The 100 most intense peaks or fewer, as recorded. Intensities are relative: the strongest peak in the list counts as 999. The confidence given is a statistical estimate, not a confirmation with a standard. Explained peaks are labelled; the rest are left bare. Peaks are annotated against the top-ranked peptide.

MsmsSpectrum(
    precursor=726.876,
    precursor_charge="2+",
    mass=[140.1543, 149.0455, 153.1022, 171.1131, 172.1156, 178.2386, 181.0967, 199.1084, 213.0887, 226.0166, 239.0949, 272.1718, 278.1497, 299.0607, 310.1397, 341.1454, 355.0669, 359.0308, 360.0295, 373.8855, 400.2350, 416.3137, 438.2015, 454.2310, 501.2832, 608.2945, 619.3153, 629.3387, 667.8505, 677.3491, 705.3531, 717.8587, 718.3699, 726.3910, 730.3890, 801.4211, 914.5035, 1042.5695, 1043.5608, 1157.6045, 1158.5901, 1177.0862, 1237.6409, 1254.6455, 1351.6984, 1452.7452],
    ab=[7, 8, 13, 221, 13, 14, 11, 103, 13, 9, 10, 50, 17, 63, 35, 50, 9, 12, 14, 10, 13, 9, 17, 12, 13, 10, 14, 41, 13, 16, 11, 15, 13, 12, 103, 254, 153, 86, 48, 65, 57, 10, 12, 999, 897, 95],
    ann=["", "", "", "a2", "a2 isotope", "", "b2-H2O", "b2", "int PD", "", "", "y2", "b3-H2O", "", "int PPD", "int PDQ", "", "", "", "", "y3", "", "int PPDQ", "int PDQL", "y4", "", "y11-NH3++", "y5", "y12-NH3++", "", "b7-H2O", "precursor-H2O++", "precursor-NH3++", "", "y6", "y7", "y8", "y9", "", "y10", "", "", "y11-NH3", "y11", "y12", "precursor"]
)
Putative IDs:
1. TPPDQLATQTQPR (0.99)
Elemental formula: C61H101N19O22
Calculated mass: 1451.7369 Da
Bonds covered: 11 of 12
Protein's organism: Trichoplusia ni
Precursor neutral mass: 1451.737 Da

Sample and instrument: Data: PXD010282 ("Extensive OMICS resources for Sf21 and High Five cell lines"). Species in the dataset: Spodoptera frugiperda and Trichoplusia ni. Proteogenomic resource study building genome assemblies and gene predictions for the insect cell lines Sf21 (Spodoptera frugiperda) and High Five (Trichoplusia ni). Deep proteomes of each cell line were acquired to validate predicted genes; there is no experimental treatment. Experimental condition: strain: High Five; material: cells; extract: tryptic peptides, high pH reversed-phase prefractionated; method: MaxQuant Andromeda peak list, HCD FTMS. Protein cleavage by trypsin. The software merged each recognised isotope cluster into one peak at charge 1.